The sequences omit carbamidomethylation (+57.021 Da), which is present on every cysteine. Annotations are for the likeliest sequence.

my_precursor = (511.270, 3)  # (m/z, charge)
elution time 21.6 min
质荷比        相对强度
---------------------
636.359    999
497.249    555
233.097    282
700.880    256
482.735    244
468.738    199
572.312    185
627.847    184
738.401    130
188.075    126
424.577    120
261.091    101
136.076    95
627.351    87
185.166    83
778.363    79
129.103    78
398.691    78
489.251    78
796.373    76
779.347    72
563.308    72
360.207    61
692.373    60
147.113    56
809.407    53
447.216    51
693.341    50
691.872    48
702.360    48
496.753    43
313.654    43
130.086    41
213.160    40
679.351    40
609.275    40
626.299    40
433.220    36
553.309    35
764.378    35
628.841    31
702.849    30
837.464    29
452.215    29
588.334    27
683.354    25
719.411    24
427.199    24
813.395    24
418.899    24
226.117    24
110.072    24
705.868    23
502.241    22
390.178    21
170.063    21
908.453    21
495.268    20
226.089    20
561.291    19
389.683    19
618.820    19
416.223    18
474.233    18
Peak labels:
129.103	y1-H2O
130.086	y1-NH3
147.113	y1
233.097	a2
261.091	b2
360.207	y6^2
398.691	b7-NH3^2
424.577	y11^3
553.309	PVRAE internal
627.351	y11-H2O^2
627.847	y11-NH3^2
636.359	y11^2
691.872	y12-H2O^2
692.373	y12-NH3^2
693.341	b12^2
700.880	y12^2
719.411	y6
796.373	b7-NH3
813.395	b7
Peptide: MEPVRAETRVSEK
Confidence: 0.90
Elemental formula: C63H110N20O22S
Monoisotopic mass: 1530.7824 Da
Intensity explained: 48%
Bond coverage: 4 of 12
Protein's organism: Pogona vitticeps

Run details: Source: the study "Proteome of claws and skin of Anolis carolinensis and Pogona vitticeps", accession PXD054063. Species in the dataset: Anolis carolinensis and Pogona vitticeps. Sample details: material: back skin. Digestion of the proteins employed trypsin. Instrument used: Orbitrap Exploris 480. Fragmentation used: HCD.